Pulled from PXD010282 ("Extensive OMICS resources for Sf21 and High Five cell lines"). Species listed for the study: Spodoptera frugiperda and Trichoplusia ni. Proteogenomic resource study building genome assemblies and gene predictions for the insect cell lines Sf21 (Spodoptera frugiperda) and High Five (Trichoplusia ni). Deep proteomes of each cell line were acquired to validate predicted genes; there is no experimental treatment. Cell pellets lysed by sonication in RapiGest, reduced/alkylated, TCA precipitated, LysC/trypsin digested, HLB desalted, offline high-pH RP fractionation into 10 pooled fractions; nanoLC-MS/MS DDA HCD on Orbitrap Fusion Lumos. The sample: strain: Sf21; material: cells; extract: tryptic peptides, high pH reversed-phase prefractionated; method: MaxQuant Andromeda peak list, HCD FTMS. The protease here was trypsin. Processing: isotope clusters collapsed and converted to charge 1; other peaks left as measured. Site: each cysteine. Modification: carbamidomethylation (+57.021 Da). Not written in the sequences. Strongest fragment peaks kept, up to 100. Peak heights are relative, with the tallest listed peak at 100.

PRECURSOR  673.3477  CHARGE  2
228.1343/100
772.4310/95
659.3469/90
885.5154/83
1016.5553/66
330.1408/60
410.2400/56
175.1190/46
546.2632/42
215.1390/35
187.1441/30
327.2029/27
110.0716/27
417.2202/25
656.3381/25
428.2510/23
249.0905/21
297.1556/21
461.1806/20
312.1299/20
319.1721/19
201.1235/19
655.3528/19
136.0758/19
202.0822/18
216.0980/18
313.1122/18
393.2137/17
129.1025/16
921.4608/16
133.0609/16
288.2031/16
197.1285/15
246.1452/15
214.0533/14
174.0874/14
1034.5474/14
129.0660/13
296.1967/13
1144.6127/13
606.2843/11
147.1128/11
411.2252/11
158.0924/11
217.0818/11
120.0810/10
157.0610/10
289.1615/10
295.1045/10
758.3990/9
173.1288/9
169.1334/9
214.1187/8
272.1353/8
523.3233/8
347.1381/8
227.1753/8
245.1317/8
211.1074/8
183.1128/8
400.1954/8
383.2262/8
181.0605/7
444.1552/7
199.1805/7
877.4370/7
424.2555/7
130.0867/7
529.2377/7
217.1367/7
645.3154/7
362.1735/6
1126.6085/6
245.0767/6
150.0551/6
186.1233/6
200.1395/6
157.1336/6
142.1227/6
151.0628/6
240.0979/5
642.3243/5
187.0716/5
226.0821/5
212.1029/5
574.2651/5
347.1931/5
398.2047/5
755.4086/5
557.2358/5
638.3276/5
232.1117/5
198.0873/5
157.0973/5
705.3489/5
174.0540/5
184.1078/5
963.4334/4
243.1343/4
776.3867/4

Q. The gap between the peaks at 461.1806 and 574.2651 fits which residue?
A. Between the peaks lies a gap of 113.0845, matching leucine or isoleucine (L/I), for which the residue mass is 113.0841.

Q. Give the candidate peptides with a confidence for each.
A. NSQMLIIEQNR
ID confidence: confident, 99%
Also possible: none

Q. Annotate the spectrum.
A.
772.4310  y6
659.3469  y5
885.5154  y7
1016.5553  y8
330.1408  b3
175.1190  y1
546.2632  y4
215.1390  internal-IE-28
417.2202  y3
461.1806  b4
312.1299  b3-18
202.0822  b2
216.0980  internal-SQ
313.1122  b3-17
174.0874  a2
1144.6127  y9
158.0924  y1-17
289.1615  y2
272.1353  y2-17
347.1381  internal-SQM
227.1753  internal-LI
245.1317  internal-ML
400.1954  y3-17
444.1552  b4-17
199.1805  internal-LI-28
529.2377  y4-17
217.1367  internal-ML-28
1126.6085  y9-18
642.3243  y5-17
574.2651  b5
755.4086  y6-17
557.2358  b5-17
198.0873  internal-SQ-18
243.1343  internal-IE

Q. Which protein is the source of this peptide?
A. non-specific serine/threonine protein kinase (LOC118280564, A0A9R0DXX9, Spodoptera frugiperda), residues 661 to 671.